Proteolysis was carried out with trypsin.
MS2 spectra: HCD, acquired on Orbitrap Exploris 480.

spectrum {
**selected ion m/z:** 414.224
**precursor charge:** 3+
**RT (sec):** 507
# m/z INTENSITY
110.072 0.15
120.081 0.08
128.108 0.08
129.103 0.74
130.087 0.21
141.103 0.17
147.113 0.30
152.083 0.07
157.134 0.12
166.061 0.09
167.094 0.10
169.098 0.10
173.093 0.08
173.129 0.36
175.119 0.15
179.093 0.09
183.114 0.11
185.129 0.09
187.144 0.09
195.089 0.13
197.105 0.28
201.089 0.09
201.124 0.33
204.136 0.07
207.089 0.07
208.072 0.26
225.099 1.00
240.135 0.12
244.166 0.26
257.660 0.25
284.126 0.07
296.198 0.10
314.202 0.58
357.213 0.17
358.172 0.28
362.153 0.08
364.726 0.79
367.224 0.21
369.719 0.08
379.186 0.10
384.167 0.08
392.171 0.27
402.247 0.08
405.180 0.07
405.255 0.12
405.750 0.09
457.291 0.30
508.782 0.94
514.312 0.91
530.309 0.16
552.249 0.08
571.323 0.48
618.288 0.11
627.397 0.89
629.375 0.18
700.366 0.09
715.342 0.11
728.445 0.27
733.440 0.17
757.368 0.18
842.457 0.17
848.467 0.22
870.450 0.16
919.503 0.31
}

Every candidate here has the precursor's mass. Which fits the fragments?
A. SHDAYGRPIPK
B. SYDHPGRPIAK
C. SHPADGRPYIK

The answer is C. b and y ions that find a matching peak: 4 for A, 1 for B and 7 for C.

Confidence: 99%
Ion assignments:
* 110.072 = H immonium
* 129.103 = y1-H2O+
* 130.087 = y1-NH3+
* 147.113 = y1+
* 197.105 = a2+
* 207.089 = b2-H2O+
* 225.099 = b2+
* 284.126 = internal PAD
* 367.224 = y6++
* 405.255 = y3-H2O+
* 508.782 = y9++
* 530.309 = internal RPYI
* 733.440 = y6+
* 848.467 = y7+
* 919.503 = y8+
Likely also present: VTLGPKGR (2+, m/z 414.26): y1+ 175.119, b2+ 201.124, y4+ 457.291, y5+ 514.312, y6+ 627.397, y7+ 728.445